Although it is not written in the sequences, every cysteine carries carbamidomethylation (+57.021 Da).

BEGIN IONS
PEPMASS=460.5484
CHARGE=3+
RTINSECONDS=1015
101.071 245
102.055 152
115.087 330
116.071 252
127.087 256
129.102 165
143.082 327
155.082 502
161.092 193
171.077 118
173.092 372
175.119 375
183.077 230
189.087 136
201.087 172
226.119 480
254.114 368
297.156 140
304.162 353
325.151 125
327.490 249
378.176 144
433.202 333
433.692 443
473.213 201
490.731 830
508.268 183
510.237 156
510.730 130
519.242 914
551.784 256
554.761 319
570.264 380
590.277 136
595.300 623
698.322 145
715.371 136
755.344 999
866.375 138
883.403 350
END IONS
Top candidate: EAAAGPQGQHEER [almost certain, 99%]
Modifications: none
Theoretical neutral mass: 1378.6226 Da
Precursor error: +0.6 ppm
Explained intensity: 80%
Source protein: Microtubule-associated protein 1S (Map1s, Q8C052)
Protein positions: 306-318
Organism: Mus musculus
Neutral mass: 1378.623 Da
Ions assigned: 175.12 (y_1), 304.16 (y_2), 433.20 (y_3), 570.26 (y_4), 698.32 (y_5), 755.34 (y_6), 378.18 (y_6^2), 883.40 (y_7), 490.73 (y_8^2), 519.24 (y_9^2), 554.76 (y_10^2), 590.28 (y_11^2), 201.09 (b_2), 866.38 (y_7-NH3), 433.69 (y_7-NH3^2), 510.24 (y_9-H2O^2), 510.73 (y_9-NH3^2), 183.08 (b_2-H2O), 254.11 (b_3-H2O), 325.15 (b_4-H2O), 102.06 (a_1), 173.09 (a_2), 115.09 (int. AA-CO), 127.09 (int. GP-CO), 143.08 (int. AA), 155.08 (int. GP), 226.12 (int. PQ), 297.16 (int. AAGP), 101.07 (Q immonium)

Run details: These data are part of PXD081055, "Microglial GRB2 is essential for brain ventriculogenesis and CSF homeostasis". The sample is from Mus musculus. Sample conditions: material: whole brain; genotype: microglia-specific Grb2 knockout (Cx3cr1-Cre Grb2 fl/fl); health: hydrocephalus. Peptides were generated by digestion with trypsin. Spectra were recorded on Q Exactive Plus using HCD fragmentation.